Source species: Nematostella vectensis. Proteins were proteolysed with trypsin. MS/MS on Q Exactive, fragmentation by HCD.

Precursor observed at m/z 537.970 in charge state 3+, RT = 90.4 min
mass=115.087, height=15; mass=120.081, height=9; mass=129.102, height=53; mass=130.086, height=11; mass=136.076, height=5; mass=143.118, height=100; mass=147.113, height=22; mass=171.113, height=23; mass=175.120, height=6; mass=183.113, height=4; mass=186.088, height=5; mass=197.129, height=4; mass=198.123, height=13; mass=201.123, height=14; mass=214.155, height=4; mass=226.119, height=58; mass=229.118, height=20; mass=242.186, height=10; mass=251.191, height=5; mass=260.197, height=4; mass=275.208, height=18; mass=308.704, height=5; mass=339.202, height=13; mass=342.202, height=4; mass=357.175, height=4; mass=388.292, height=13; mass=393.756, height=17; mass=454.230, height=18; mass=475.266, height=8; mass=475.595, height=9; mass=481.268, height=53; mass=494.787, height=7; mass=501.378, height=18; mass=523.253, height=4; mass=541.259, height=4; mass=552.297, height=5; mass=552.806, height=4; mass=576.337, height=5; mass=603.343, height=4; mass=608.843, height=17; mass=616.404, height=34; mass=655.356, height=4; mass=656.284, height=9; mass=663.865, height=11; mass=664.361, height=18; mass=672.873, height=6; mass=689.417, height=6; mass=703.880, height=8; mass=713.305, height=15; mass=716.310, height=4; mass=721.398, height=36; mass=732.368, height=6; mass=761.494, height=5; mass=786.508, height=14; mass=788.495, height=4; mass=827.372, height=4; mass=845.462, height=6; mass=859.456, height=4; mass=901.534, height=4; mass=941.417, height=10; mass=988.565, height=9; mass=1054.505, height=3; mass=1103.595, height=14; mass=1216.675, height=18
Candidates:
- AVPQLDSDGLDLLKK (99%)
Theoretical neutral mass: 1610.8879 Da | Intensity explained: 81% | Bond coverage: 12 of 14 | Species: Nematostella vectensis | Residues whose order the peaks leave open: A1-V2, G9-L10
Marked peaks: 129.102 y1-H2O, 130.086 y1-NH3, 143.118 a2, 147.113 y1, 171.113 b2, 197.129 internal VP, 198.123 internal PQ-CO, 201.123 internal LD-CO, 226.119 internal PQ, 229.118 internal LD, 242.186 internal LK, 251.191 y4^2, 275.208 y2, 308.704 y5^2, 339.202 internal PQL, 342.202 internal LDL, 357.175 internal QLD, 388.292 y3, 393.756 y7^2, 454.230 internal PQLD, 481.268 y13^3, 494.787 y9^2, 501.378 y4, 541.259 internal PQLDS, 552.297 y10^2, 608.843 y11^2, 616.404 y5, 656.284 internal PQLDSD, 663.865 y12-H2O^2, 664.361 y12-NH3^2, 672.873 y12^2, 721.398 y13^2, 786.508 y7, 901.534 y8, 988.565 y9, 1103.595 y10, 1216.675 y11